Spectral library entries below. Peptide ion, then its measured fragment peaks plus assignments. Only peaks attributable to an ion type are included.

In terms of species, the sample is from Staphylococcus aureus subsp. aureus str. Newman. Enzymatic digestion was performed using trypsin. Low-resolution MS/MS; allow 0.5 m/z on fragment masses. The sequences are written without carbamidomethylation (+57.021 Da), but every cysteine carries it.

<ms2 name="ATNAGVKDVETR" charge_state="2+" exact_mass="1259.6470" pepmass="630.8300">
<mzs>985.5 903.5 846.6 757.5 747.5 621.6 619.3 544.7 514.3 504.3 415.2 287.2 276.2</mzs>
<intensities>15 22 7 7 14 100 18 18 9 16 8 7 17</intensities>
<ion>"b10+" "y8+" "y7+" "b8+" "y6+" "precursor-H2O++" "y5+" "y10++" "b6+" "y4+" "b5+" "b3+" "y2+"</ion>
</ms2>
How sure: 99%

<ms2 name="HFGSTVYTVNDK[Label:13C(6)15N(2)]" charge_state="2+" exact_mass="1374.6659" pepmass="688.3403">
<mzs>1239.8 1238.7 1221.6 1106.5 1092.6 1091.6 1073.7 1034.6 992.6 974.6 947.6 846.5 792.4 748.5 747.4 679.2 629.4 584.3 429.1 384.2 285.1 257.1</mzs>
<intensities>9 38 10 7 14 84 7 15 9 11 7 10 6 6 20 100 16 13 6 7 29 9</intensities>
<ion>"y11+ M+1" "y11+" "b11+" "b10+" "y10+ M+1" "y10+" "y10-H2O+" "y9+" "b9+" "b9-H2O+" "y8+" "y7+" "b7+" "y6+ M+1" "y6+" "precursor-H2O++" "b6+" "y5+" "b4+" "y3+" "b2+" "a2+"</ion>
</ms2>
How sure: 99%